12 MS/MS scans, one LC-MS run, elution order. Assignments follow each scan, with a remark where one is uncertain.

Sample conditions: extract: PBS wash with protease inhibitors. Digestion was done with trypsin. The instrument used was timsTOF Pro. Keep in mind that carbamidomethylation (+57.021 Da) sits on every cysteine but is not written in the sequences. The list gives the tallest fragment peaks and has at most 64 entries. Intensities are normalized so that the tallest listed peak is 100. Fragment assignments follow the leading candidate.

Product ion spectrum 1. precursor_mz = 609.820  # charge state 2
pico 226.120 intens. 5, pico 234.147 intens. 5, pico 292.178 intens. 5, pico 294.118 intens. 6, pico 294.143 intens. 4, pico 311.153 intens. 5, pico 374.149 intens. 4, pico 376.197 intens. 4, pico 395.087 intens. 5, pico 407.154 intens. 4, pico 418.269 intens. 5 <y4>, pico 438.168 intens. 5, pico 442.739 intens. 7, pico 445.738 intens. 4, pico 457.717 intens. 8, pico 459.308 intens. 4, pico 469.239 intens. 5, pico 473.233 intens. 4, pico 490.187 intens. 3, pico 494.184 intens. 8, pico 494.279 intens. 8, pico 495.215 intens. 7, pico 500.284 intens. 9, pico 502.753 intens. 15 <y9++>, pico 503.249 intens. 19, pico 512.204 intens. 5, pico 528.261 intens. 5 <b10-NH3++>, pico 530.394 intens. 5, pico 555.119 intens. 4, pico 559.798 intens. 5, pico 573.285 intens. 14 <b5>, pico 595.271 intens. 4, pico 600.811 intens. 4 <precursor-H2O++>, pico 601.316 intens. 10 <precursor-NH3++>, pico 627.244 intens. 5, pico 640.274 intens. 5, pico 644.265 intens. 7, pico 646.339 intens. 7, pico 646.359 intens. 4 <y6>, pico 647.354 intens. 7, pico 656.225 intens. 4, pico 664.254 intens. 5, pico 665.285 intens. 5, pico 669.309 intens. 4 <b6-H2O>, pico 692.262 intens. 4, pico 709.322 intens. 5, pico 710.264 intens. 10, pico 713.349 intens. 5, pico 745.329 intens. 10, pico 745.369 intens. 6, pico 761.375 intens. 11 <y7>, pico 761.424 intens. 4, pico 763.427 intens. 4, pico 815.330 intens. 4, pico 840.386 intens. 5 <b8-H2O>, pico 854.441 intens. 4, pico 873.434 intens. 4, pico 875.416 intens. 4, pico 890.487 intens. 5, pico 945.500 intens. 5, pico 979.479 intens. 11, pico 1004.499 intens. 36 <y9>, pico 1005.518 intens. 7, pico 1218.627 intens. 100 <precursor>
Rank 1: TLDKDNNGTIK (65%); none of these (35%)
Measured neutral mass: 1217.625 Da

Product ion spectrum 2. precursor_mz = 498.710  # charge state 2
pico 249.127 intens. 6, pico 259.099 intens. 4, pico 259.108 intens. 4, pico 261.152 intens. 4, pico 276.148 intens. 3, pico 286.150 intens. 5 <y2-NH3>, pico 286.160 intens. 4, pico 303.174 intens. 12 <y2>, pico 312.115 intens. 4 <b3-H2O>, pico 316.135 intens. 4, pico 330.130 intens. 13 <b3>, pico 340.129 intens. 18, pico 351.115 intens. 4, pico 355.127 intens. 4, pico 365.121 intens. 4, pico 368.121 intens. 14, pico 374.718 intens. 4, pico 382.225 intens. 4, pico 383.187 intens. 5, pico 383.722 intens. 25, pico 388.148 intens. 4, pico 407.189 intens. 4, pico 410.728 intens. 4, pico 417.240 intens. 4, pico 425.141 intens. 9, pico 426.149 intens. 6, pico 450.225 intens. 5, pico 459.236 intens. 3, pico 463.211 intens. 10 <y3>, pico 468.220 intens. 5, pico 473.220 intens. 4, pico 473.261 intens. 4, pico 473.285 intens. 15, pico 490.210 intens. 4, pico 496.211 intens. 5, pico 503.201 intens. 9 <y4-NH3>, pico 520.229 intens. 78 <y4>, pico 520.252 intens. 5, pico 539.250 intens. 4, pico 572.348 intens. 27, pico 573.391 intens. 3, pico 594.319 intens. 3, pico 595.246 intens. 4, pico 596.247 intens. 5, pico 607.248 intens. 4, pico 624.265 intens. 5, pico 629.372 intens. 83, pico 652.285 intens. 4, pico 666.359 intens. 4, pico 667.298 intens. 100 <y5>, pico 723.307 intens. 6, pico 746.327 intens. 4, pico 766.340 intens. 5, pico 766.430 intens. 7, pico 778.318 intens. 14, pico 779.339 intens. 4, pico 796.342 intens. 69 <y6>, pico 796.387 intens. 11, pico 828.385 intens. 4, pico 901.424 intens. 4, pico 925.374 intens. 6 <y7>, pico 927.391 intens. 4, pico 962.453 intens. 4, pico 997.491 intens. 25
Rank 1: AEEFGCQR (98%)
Mods: only the fixed ones
Measured neutral mass: 995.405 Da

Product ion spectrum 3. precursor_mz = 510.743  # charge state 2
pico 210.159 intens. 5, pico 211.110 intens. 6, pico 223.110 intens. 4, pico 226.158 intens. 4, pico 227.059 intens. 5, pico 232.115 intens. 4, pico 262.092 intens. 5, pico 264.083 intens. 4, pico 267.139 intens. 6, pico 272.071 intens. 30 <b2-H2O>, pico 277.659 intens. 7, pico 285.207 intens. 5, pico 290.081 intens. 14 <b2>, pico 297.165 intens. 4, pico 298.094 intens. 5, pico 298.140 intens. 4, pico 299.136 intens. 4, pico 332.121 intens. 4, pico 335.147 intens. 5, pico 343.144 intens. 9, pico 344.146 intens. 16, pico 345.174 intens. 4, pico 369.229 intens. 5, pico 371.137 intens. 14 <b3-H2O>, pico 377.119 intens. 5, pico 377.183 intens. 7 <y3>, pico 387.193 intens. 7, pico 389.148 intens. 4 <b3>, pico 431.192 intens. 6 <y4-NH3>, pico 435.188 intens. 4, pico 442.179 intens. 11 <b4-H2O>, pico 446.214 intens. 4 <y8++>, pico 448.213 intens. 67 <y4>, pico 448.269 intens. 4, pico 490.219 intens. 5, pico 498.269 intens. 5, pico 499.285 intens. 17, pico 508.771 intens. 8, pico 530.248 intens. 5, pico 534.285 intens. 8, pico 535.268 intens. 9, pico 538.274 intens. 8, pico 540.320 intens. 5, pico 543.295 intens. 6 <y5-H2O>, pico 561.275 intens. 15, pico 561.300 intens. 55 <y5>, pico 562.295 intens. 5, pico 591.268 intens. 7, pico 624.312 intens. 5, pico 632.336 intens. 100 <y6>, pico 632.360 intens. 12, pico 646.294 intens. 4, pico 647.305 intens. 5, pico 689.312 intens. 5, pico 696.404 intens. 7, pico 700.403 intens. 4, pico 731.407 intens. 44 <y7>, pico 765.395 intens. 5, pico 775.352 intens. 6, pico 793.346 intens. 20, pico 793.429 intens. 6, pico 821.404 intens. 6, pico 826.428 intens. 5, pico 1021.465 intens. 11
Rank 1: ECVAIASDR (98%)
Mods: only the fixed ones
Measured neutral mass: 1019.471 Da

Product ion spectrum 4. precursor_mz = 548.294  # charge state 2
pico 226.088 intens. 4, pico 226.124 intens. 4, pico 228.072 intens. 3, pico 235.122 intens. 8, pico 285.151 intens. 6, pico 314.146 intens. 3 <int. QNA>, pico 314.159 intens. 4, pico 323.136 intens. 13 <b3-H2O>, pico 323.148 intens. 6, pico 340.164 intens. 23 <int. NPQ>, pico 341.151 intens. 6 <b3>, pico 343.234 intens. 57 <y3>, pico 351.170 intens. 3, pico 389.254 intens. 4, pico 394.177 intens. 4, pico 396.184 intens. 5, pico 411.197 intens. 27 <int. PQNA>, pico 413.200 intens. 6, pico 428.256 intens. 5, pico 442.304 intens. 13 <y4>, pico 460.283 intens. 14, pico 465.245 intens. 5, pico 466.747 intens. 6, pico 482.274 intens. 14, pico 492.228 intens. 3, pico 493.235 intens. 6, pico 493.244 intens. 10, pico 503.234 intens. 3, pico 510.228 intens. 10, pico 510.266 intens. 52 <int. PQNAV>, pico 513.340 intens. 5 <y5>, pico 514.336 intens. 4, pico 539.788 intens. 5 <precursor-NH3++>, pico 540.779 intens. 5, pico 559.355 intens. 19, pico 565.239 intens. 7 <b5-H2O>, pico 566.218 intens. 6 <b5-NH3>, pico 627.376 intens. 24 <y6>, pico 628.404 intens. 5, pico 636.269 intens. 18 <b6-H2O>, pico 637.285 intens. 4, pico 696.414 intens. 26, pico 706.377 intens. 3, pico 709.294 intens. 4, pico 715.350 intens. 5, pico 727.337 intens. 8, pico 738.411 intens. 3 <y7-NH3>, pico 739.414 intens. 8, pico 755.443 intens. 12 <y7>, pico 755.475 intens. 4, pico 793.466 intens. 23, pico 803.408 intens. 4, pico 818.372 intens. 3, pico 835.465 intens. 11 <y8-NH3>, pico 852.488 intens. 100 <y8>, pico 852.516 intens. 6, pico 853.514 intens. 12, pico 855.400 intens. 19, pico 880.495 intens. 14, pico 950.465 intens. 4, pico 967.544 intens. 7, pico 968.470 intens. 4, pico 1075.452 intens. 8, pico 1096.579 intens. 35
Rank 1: ENPQNAVPVK (99%)
Mods: none
Measured neutral mass: 1094.573 Da

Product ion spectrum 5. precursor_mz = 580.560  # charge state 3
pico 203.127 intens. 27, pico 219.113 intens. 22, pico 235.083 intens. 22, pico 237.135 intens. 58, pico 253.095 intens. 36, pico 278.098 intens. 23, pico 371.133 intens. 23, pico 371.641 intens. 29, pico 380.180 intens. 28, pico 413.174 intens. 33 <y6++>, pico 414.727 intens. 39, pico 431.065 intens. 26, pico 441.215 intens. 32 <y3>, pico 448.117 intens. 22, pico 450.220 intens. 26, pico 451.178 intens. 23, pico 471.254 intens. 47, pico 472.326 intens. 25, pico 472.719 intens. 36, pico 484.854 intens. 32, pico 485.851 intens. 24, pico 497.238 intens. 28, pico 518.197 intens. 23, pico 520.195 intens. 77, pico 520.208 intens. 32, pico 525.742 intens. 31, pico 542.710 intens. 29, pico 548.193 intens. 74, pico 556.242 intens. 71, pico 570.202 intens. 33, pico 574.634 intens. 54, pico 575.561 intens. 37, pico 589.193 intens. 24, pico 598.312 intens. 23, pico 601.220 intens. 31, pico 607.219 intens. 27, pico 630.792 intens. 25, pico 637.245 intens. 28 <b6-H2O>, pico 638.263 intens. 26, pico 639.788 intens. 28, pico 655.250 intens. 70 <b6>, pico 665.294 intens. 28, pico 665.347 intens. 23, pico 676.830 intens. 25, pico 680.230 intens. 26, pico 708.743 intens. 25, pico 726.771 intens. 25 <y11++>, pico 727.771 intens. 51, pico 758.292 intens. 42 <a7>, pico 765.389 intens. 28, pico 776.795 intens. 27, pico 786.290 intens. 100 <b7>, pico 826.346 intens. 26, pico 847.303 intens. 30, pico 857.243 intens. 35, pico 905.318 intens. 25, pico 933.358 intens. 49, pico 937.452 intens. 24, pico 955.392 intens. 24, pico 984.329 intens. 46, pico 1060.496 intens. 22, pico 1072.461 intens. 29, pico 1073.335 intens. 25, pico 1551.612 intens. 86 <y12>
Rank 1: GMVHDDMECSHYMK (85%); none of these (15%)
Mods: only the fixed ones
Measured neutral mass: 1738.658 Da

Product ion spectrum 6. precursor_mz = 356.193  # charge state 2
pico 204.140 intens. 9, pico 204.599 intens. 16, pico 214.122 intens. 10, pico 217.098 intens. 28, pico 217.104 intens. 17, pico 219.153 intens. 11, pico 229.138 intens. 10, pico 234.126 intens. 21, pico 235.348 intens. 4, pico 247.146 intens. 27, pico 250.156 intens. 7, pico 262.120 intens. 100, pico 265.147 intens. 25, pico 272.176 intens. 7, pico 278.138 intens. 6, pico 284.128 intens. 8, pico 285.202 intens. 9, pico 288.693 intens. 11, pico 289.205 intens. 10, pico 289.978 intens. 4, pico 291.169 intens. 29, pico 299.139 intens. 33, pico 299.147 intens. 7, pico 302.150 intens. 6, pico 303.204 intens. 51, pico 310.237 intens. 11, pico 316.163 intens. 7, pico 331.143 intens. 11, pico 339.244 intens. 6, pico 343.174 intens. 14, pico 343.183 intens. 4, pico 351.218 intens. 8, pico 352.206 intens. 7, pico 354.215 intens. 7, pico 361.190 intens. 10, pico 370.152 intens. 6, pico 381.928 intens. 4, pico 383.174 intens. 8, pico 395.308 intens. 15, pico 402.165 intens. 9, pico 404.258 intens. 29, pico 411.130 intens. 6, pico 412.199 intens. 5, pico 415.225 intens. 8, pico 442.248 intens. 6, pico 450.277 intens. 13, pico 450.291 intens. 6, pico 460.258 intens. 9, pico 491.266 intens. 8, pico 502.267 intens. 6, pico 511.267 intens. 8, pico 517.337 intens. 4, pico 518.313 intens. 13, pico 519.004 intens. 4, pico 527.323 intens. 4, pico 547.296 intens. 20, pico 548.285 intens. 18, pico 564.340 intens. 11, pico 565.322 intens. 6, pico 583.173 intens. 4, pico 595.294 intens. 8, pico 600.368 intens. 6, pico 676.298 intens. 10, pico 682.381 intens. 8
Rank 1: unknown
Measured neutral mass: 710.371 Da

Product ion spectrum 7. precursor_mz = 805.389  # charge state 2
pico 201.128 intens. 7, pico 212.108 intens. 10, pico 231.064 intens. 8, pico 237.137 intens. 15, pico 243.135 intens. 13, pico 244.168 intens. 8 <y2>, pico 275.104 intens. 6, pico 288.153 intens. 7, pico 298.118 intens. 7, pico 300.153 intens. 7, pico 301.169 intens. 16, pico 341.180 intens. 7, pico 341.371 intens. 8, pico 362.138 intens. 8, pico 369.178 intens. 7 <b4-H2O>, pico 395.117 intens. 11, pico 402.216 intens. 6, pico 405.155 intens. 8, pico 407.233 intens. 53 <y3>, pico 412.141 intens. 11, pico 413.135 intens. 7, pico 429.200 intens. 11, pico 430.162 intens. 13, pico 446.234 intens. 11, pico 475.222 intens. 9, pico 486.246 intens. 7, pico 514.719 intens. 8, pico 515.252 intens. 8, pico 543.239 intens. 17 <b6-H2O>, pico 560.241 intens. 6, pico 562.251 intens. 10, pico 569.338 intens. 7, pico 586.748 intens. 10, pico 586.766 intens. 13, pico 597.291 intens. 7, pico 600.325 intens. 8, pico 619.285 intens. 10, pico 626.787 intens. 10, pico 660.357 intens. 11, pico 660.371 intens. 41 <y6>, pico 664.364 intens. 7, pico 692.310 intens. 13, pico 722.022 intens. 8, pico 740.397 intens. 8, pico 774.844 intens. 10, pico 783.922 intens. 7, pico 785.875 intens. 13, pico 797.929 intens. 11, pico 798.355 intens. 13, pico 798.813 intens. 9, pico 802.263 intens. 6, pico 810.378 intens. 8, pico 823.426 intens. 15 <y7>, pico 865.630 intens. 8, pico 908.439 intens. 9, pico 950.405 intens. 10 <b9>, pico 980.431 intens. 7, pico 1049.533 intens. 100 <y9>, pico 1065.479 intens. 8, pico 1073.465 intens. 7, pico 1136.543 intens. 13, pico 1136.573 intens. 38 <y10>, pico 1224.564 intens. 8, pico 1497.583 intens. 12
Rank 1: SGELSSPEYPGVYPK (85%); none of these (15%)
Mods: none
Measured neutral mass: 1608.763 Da

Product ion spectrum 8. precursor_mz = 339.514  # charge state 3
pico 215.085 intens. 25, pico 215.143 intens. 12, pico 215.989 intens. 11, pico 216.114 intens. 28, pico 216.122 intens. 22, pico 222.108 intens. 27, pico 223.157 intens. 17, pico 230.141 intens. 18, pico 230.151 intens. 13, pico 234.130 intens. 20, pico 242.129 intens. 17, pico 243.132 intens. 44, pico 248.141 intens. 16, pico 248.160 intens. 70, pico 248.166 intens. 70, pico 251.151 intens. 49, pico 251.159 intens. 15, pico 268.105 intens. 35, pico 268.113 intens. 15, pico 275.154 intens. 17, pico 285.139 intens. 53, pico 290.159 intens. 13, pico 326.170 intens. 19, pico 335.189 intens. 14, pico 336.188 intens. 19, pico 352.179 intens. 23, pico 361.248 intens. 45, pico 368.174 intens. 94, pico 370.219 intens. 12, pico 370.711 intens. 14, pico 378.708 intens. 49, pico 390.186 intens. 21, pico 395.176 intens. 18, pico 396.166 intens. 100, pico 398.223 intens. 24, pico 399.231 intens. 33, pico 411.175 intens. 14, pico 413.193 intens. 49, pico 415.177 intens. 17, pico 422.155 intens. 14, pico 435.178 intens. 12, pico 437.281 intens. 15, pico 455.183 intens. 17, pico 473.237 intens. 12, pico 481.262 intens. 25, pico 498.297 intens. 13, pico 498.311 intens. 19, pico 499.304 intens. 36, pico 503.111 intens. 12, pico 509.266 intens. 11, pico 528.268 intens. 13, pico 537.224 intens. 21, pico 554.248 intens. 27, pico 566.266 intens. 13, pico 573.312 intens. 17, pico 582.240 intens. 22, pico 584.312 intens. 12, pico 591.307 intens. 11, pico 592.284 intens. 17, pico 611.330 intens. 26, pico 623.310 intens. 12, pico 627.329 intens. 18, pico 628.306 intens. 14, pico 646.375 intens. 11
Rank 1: not identified
Measured neutral mass: 1015.520 Da

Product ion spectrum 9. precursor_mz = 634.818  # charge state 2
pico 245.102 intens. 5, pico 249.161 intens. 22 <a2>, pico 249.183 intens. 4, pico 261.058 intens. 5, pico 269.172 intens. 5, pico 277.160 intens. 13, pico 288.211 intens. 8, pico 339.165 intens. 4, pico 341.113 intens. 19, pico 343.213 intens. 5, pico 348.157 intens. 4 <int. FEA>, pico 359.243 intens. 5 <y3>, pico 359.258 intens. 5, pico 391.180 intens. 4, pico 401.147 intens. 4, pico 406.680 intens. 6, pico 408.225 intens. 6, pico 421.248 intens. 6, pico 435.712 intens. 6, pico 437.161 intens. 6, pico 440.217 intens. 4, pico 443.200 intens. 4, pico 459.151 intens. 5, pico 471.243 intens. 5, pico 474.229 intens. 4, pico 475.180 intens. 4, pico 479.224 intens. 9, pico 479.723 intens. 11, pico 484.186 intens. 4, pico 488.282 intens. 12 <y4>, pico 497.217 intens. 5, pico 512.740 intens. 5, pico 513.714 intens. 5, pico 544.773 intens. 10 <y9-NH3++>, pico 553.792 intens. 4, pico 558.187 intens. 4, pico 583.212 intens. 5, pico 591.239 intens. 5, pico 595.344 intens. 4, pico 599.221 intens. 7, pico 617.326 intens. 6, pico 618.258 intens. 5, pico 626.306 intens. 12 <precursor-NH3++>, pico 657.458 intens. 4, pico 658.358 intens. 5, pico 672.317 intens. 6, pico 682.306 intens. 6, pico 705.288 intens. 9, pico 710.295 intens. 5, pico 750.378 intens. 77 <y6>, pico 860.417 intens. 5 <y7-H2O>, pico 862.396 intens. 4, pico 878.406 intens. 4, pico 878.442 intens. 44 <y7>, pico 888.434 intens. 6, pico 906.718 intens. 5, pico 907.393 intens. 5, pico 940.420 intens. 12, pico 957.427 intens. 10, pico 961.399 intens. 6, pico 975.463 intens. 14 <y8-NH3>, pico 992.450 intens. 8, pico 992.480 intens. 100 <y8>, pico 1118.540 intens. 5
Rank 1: YLNQDFEALR (85%); none of these (15%)
Mods: none
Measured neutral mass: 1267.621 Da

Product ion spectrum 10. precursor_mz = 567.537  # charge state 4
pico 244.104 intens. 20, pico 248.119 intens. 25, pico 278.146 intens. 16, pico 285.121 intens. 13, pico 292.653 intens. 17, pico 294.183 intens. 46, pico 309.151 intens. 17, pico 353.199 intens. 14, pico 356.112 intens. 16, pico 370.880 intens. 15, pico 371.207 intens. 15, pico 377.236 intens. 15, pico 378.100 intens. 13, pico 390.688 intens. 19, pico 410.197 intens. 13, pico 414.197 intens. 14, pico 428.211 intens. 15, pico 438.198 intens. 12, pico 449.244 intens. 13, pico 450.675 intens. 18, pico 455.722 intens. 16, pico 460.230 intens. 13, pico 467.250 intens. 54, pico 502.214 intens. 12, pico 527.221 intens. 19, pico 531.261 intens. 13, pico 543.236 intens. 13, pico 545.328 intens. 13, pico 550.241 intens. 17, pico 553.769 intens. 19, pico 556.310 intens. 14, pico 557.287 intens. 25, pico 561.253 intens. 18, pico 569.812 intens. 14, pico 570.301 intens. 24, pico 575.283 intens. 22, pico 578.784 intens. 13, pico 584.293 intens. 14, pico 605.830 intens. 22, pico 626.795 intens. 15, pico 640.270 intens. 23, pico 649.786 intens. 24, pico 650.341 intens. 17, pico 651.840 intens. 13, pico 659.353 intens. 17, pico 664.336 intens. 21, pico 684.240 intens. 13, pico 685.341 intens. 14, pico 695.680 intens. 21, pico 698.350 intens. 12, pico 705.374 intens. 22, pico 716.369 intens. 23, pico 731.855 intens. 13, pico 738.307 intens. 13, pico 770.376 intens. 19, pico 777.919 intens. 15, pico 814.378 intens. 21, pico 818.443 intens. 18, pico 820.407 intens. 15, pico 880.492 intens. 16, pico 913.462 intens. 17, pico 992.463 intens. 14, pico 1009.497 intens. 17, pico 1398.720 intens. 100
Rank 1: no reliable match
Measured neutral mass: 2266.119 Da

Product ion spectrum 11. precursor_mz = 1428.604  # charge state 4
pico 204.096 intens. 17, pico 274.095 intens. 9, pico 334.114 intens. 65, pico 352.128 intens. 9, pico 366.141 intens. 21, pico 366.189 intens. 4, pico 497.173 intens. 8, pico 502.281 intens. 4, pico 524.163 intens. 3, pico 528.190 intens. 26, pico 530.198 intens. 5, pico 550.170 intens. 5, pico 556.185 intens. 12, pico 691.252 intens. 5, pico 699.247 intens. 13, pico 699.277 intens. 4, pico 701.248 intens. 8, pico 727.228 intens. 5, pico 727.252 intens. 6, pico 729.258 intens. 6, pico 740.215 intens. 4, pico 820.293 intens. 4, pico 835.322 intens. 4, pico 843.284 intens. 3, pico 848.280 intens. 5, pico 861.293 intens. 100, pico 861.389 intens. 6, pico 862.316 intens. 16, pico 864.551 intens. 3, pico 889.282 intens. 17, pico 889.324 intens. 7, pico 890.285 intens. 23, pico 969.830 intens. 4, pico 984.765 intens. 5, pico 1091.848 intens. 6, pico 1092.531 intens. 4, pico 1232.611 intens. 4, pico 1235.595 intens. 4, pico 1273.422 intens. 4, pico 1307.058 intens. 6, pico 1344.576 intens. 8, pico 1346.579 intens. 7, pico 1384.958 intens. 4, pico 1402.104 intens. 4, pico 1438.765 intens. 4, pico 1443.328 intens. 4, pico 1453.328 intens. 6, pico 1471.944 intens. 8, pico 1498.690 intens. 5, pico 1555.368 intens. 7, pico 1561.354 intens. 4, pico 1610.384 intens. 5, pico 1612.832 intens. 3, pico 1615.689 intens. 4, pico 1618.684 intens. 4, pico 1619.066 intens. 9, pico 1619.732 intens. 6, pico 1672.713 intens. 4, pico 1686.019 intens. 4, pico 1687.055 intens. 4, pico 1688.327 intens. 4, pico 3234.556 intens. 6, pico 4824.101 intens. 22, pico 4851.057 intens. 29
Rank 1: unassigned
Measured neutral mass: 5710.387 Da

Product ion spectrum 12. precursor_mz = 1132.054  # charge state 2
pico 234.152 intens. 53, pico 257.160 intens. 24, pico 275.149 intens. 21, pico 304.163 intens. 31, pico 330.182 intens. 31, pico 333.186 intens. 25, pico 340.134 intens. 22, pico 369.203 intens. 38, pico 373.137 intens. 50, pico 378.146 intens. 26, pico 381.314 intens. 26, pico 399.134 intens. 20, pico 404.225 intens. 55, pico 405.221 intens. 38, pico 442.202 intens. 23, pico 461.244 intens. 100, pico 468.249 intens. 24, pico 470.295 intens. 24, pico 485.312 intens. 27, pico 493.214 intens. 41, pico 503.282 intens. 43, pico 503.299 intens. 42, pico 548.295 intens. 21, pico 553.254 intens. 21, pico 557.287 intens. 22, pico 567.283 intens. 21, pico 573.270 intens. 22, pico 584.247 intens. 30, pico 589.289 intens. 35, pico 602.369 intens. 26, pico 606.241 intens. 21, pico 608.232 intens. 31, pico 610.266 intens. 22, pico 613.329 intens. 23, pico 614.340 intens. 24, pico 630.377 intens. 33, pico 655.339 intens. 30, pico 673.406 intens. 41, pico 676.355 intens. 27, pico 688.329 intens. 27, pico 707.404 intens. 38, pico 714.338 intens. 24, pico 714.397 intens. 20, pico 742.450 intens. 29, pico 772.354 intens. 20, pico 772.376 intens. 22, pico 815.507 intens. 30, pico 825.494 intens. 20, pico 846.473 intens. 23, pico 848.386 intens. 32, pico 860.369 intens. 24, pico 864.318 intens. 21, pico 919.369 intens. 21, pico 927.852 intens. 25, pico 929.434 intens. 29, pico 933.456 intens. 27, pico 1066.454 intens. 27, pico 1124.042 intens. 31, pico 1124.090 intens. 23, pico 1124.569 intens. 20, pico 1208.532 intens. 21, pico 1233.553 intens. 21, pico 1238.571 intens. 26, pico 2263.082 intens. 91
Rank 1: no confident match
Measured neutral mass: 2262.093 Da